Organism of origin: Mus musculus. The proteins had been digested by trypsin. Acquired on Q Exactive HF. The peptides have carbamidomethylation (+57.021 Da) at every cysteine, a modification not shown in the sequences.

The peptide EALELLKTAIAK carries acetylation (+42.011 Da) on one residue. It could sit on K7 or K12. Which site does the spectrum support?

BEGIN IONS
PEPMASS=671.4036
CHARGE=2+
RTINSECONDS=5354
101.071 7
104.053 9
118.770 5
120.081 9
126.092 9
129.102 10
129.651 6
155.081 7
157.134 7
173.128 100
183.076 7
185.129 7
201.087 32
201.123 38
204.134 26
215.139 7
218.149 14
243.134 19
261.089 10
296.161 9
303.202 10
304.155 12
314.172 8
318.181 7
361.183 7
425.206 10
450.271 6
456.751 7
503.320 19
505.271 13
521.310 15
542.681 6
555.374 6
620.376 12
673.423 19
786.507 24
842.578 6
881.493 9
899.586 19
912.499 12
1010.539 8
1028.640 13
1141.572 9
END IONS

What is seen for y2 at 218.149 and y5 at 503.320 fits K7 and does not fit K12. The peptide is EALELLK(+42.01)TAIAK; the site is K7.

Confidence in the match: 99%
Peaks accounted for: 218.15: y2, 503.32: y5, 673.42: y6, 786.51: y7, 899.59: y8, 1028.64: y9, 201.09: b2, 314.17: b3, 129.10: y1-H2O, 201.12: y2-NH3, 183.08: b2-H2O, 296.16: b3-H2O, 425.21: b4-H2O, 126.09: Imm-K(ac)-NH3